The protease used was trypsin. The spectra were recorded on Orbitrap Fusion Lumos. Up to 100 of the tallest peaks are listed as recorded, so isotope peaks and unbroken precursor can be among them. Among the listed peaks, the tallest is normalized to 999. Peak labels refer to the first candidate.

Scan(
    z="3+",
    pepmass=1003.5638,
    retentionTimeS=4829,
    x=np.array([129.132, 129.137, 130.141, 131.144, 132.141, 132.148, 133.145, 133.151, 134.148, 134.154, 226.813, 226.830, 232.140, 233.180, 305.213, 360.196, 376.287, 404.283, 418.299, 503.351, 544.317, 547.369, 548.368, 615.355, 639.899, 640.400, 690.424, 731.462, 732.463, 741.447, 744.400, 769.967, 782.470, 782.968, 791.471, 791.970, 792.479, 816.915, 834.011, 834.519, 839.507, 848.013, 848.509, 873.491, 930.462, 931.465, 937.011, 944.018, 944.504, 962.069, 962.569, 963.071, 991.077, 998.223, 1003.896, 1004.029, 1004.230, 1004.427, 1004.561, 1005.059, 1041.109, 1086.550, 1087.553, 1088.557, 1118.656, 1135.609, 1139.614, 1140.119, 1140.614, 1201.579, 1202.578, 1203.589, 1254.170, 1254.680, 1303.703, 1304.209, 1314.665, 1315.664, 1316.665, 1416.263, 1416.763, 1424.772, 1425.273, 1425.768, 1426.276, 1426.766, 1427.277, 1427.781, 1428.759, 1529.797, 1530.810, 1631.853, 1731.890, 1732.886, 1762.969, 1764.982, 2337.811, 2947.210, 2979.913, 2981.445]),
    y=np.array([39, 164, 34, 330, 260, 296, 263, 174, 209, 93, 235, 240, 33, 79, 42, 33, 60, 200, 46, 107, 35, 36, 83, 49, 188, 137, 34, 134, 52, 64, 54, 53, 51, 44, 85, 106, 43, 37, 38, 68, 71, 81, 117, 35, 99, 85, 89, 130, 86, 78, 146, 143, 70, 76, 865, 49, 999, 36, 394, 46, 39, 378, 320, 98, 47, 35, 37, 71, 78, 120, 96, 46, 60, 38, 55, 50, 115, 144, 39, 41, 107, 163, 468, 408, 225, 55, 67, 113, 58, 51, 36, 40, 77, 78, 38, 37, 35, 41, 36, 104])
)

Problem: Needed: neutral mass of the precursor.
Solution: Applying (m/z − 1.00728) × 3 yields 3007.670 Da.

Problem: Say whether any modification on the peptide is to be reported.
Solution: Yes, this peptide carries a TMTpro tag on the N-terminus, deamidation on N4 and a TMTpro tag on K5.

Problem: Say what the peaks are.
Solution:
ion	m/z
y2	232.140
y3	360.196
y5	544.317
y6	615.355
y7	744.400
y9	930.462
y11	1086.550
y12	1201.579
y13	1314.665
y19 2+	1139.614
b1	404.283
b2	503.351
b4	731.462
b6 2+	639.899
b7 2+	690.424
b9 2+	791.471
b10 2+	848.013
b12 2+	962.069
b9-H2O 2+	782.470
b10-NH3 2+	839.507
a1	376.287
tag ion	305.213
reporter ion	129.132
reporter ion	129.137
reporter ion	130.141
reporter ion	131.144
reporter ion	132.141
reporter ion	132.148
reporter ion	133.145
reporter ion	133.151
reporter ion	134.148
reporter ion	134.154
b6 2+ 13C	640.400
b4 13C	732.463
b9-H2O 2+ 13C	782.968
b9 2+ 13C	791.970
b10 2+ 13C	848.509
y9 13C	931.465
b12 2+ 13C	962.569
b12 2+ 13C2	963.071
y11 13C	1087.553
y11 13C2	1088.557
y19 2+ 13C	1140.119
y19 2+ 13C2	1140.614
y12 13C	1202.578
y12 13C2	1203.589
y13 13C	1315.664
y13 13C2	1316.665

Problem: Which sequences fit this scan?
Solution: {"[+304.2071]-VVIN[+0.9840]K[+304.2071]DTTTIIDGVGEEAAIQGR": "98%"}

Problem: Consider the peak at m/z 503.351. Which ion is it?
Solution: The signal at m/z 503.351 is annotated b2: the first 2 residues (VV), charge 1+.

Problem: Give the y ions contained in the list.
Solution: y2, y3, y5, y6, y7, y9, y11, y12, y13 and y19.

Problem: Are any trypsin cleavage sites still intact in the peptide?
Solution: 1, namely after K5.